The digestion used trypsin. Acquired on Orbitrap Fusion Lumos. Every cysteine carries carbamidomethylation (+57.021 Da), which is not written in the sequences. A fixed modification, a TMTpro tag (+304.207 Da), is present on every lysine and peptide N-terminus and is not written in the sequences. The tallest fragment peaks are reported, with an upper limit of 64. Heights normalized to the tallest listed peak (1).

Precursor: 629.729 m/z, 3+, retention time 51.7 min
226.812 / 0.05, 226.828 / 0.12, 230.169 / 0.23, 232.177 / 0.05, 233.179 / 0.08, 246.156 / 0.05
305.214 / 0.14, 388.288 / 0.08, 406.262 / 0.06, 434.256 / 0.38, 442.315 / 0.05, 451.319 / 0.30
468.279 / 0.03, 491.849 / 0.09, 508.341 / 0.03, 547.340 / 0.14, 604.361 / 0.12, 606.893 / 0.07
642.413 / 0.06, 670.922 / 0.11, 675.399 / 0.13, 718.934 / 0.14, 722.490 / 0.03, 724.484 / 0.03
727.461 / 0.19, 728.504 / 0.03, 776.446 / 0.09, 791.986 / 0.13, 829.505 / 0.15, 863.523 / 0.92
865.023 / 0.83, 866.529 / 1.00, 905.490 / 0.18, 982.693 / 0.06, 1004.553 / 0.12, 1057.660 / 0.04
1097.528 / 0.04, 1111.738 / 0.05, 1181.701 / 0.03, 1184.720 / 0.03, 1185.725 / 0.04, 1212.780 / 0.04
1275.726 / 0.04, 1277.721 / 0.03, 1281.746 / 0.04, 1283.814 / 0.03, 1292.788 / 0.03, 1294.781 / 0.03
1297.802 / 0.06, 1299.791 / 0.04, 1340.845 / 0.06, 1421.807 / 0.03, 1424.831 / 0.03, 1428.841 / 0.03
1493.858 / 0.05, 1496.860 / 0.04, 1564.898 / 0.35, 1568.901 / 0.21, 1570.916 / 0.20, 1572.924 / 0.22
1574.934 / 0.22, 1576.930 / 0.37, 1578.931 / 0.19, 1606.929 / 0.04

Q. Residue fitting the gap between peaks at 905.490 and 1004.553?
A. With a residue mass of 99.068, valine (V) matches the gap of 99.063.

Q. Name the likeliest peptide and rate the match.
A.
1) ELGATEVKK	0.99

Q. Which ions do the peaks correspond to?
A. 305.214 -> whole tag, 406.262 -> a1, 434.256 -> b1, 442.315 -> y2++, 451.319 -> y1, 491.849 -> y3++, 547.340 -> b2, 604.361 -> b3, 606.893 -> y5++, 642.413 -> y6++, 670.922 -> y7++, 675.399 -> b4, 718.934 -> b8++, 727.461 -> y8++, 776.446 -> b5, 905.490 -> b6, 982.693 -> y3, 1004.553 -> b7, 1111.738 -> y4, 1212.780 -> y5, 1283.814 -> y6, 1340.845 -> y7

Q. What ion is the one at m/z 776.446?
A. The ion b5 accounts for m/z 776.446: the first 5 residues (ELGAT), charge 1+.

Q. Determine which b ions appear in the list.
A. b1, b2, b3, b4, b5, b6, b7 and b8.

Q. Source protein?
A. Iron ABC transporter (Bd1610, Q6MML7), residues 163 to 171.

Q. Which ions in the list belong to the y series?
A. y1, y2, y3, y4, y5, y6, y7 and y8.